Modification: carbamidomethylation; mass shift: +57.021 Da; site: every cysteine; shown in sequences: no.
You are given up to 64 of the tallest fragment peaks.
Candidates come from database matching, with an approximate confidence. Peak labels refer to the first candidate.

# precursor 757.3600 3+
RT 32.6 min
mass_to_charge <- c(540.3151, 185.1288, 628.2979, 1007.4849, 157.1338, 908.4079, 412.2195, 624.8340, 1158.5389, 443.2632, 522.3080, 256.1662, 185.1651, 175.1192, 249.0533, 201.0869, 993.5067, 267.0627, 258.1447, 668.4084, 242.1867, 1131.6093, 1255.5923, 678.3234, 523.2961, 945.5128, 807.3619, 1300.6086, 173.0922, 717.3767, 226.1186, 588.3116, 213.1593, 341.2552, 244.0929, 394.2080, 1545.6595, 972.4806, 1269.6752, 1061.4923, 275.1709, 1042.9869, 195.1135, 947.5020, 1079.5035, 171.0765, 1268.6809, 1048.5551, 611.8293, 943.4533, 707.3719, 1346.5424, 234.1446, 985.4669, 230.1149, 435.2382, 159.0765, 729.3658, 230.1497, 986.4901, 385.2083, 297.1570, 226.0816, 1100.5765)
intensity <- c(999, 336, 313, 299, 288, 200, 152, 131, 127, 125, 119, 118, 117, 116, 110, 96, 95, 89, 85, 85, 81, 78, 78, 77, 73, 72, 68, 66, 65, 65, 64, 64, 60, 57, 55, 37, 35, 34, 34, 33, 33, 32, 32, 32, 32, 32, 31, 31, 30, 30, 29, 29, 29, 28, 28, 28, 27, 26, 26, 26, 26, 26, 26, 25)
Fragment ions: 275.1709 y2 +QK, 443.2632 y4 +PA, 540.3151 y5 +P, 668.4084 y6 +K, 945.5128 y8 +NY, 1131.6093 y10 +SV, 1268.6809 y11 +H, 185.1288 b2 +IA, 256.1662 b3 +A, 385.2083 b4 +E, 258.1447 y2-NH3, 523.2961 y5-NH3, 157.1338 a2, 297.1570 int PAQ, 394.2080 int PPAQ, 1269.6752 y11 isotope
Putative IDs:
#1 IAAEN(+0.98)EEDEHSVNYKPPAQK: 50%
#2 IAAENEEDEHSVNYKPPAQK as its M+1 isotope: 50%
A deamidated peptide is hard to tell from a heavier isotope of the unmodified one.
Protein: Rho GDP-dissociation inhibitor 1 (ARHGDIA, P52565) | Taxon: Homo sapiens

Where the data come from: The sample originates from Homo sapiens. The sample: material: colon mucosa biopsy (sigmoid); clinical group: healthy control; method: nanoLC C18, Q Exactive Plus, positive DDA, label-free. These are HCD spectra.